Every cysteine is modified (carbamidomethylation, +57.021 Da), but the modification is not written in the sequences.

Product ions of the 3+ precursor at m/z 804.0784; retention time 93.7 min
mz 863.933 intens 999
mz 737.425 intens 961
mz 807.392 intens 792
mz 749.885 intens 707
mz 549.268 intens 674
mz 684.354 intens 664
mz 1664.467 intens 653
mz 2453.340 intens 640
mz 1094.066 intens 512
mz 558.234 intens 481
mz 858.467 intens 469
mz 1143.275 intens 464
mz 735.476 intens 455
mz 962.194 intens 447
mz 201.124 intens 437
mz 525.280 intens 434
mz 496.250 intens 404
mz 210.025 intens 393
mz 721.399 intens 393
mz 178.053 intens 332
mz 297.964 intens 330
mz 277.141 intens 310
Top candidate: GVDLDALLDMSTDDLVKLFSSR (prob. 0.60) or none of these (prob. 0.40)
Peaks accounted for:
y15²⁺ 863.933
y6 737.425
y14²⁺ 807.392
y13²⁺ 749.885
b7 684.354
y4 496.250

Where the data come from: Origin (species): Arabidopsis thaliana. Protease: trypsin. Setup: Q Exactive, HCD.